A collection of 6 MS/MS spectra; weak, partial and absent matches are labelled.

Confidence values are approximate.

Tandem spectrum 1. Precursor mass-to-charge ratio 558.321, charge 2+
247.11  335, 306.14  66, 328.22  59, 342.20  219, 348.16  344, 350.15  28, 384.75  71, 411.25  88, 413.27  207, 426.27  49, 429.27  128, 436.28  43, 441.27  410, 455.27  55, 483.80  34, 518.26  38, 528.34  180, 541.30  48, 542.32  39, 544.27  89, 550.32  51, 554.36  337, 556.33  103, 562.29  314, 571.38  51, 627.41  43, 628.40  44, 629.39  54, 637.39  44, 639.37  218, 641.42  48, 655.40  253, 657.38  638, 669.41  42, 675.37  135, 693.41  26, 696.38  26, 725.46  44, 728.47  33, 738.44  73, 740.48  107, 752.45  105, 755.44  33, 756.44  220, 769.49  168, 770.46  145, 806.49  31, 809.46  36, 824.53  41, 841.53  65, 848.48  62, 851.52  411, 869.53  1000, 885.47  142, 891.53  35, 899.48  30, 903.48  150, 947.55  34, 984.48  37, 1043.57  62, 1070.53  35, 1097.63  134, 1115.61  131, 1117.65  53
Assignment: LVEVIK[+86.0368]TPM
ID confidence: 90%
Not ruled out: -
PTMs: hydroxyisobutyrylation on K6; Theoretical neutral mass: 1114.6308 Da; Bonds covered: 7 of 8; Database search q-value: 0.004; From protein: Hydroxyacyl-coenzyme A dehydrogenase, mitochondrial (Hadh, Q61425); Measured neutral mass: 1114.627 Da; Order not shown by the fragments: L1-V2
Peak identities: 247.11 y2, 328.22 internal-IK[+86.0368], 342.20 b3, 348.16 y3, 384.75 b6++, 413.27 a4, 426.27 b7-H2O++, 429.27 internal-IK[+86.0368]T, 441.27 b4, 483.80 b8++, 528.34 internal-VIK[+86.0368]T, 544.27 y4-H2O, 554.36 b5, 562.29 y4, 675.37 y5, 756.44 y6-H2O, 851.52 b7-H2O, 869.53 b7, 885.47 y7-H2O, 903.48 y7

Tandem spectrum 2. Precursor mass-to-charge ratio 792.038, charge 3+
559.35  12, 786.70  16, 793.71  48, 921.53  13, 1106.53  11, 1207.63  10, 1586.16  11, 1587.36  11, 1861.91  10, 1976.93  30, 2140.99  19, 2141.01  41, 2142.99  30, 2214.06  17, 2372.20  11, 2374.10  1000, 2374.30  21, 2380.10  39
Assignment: YAYDSAFHPDTGEK[+86.0368]M[+15.9949]TLIGR
ID confidence: 40%
Not ruled out: another sequence or form 60%
Measured neutral mass: 2373.092 Da
Peak identities: 559.35 y5, 1207.63 y10, 1861.91 y16, 1976.93 y17, 2142.99 b18, 2374.10 parent

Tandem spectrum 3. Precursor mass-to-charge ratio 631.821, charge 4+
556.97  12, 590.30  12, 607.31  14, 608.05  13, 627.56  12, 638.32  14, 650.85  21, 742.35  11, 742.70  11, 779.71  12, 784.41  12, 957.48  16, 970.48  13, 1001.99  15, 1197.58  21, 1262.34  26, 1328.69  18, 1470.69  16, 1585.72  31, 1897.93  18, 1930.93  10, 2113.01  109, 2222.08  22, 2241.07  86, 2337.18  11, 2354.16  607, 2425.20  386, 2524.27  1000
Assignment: VALQAEK[+86.0368]LDHHPEWFNVYNK
ID confidence: 85%
Not ruled out: another sequence or form 15%
PTMs: hydroxyisobutyrylation on K7; Theoretical neutral mass: 2523.2547 Da; Bonds covered: 10 of 19; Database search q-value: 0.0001; From protein: Pterin-4-alpha-carbinolamine dehydratase (Pcbd1, P61458); Measured neutral mass: 2523.255 Da; Order not shown by the fragments: A5-E6, K7-L8, P12-E13, F15-K20
Peak identities: 627.56 parent-NH3++++, 638.32 y14+++, 784.41 y6, 970.48 y7, 1328.69 b11, 1470.69 y11, 1585.72 y12, 2113.01 y16, 2241.07 y17, 2354.16 y18, 2425.20 y19, 2524.27 parent

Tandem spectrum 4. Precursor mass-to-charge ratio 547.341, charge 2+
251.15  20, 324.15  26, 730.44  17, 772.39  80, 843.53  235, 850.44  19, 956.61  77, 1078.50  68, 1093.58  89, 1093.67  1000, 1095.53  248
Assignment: HILK[+86.0368]EVLR
ID confidence: 35%
Not ruled out: another sequence or form 65%
Measured neutral mass: 1092.667 Da
Peak identities: 251.15 b2, 730.44 y5, 843.53 y6, 956.61 y7, 1093.67 parent

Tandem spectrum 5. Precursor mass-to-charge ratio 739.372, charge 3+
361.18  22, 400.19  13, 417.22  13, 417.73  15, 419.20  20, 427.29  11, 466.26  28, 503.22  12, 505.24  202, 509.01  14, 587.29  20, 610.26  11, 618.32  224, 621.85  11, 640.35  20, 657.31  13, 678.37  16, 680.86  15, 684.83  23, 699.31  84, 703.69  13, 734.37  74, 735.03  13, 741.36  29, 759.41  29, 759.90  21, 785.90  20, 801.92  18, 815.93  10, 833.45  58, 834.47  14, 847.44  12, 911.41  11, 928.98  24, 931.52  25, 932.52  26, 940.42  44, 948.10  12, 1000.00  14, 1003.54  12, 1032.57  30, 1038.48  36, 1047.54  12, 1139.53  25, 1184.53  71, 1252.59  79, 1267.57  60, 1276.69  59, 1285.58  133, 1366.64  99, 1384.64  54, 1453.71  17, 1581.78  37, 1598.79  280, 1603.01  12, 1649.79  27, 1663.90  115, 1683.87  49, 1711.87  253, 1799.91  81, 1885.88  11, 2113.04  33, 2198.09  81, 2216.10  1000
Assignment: FADEHVPGSPFTVK[+86.0368]ISGEGR
ID confidence: 40%
Not ruled out: another sequence or form 60%
Measured neutral mass: 2215.094 Da
Peak identities: 361.18 y3, 400.19 y4-H2O, 427.29 internal-VK[+86.0368]I, 466.26 y8++, 505.24 y5, 587.29 internal-PGSPFT, 618.32 y6, 699.31 b6, 759.41 y14++, 847.44 b15-H2O++, 931.52 y8, 932.52 y8 iso1, 940.42 b9, 1032.57 y9, 1184.53 b11, 1267.57 b12-H2O, 1276.69 y11, 1285.58 b12, 1366.64 b13-H2O, 1384.64 b13, 1581.78 b14-NH3, 1598.79 b14, 1683.87 a15, 1711.87 b15, 2216.10 parent

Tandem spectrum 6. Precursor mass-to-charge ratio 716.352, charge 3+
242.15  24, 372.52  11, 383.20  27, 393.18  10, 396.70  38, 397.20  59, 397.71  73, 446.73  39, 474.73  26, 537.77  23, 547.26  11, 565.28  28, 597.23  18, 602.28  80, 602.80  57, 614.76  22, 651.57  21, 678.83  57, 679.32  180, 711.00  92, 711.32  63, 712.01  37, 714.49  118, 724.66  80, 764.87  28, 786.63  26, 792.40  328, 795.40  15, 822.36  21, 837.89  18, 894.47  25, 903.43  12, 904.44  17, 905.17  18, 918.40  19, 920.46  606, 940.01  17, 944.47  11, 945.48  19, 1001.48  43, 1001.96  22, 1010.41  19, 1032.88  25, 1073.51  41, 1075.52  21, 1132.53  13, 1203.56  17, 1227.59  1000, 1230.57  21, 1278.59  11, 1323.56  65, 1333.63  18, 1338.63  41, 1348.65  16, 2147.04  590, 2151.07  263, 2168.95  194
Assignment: IHNAENIQPGEQK[+86.0368]YEYK
ID confidence: 40%
Not ruled out: another sequence or form 60%
Measured neutral mass: 2146.034 Da
Peak identities: 242.15 internal-IQ, 396.70 b7++, 537.77 b10++, 547.26 b5-H2O, 565.28 b5, 602.28 y4, 679.32 b6, 764.87 b13-NH3++, 792.40 b7, 903.43 b8-NH3, 920.46 b8, 944.47 y6, 1073.51 y7, 1203.56 b11, 1227.59 y9, 1338.63 y10-NH3, 2147.04 parent

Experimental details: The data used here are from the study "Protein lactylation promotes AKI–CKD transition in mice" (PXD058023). Origin (species): Mus musculus. The sample was digested using trypsin. Instrument used: timsTOF Pro. These are deconvoluted peaks, so an ion of higher charge, the precursor included, can appear at its 1+ m/z.